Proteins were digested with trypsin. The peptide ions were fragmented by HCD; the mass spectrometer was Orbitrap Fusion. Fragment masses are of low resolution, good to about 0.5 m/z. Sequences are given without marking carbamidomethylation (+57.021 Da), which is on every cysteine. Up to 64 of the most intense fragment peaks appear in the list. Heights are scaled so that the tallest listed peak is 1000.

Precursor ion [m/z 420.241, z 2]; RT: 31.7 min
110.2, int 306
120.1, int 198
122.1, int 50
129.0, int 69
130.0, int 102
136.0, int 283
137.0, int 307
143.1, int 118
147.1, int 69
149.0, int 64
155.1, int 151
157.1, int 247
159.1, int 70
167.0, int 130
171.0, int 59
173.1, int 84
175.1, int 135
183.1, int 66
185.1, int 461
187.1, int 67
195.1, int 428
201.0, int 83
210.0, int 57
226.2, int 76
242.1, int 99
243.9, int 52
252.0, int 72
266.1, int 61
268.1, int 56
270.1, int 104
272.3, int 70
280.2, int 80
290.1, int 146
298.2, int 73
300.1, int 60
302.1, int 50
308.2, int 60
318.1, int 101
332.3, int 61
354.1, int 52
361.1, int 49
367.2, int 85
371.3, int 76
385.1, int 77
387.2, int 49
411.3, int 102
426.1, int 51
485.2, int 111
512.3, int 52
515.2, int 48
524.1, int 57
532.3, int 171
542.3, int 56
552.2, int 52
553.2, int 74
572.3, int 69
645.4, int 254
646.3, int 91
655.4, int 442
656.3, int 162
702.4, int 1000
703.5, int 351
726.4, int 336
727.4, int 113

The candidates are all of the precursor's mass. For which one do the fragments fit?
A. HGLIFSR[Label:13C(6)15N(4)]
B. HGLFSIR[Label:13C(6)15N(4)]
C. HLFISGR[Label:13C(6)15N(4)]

Option B, HGLFSIR[Label:13C(6)15N(4)].

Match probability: 0.99
Marked peaks:
ion	m/z
y6	702.4
y1	185.1
b6	655.4
b2	195.1
y6 13C	703.5
y5	645.4
Imm-F	120.1
y4	532.3
b6 13C	656.3
b3-H2O	290.1
a2 or y1-H2O	167.0
precursor-H2O^2	411.3
y5 13C	646.3
y3-H2O	367.2
a3 or y2-H2O	280.2
y3	385.1
y2	298.2
b3	308.2
b5	542.3
y4-NH3	515.2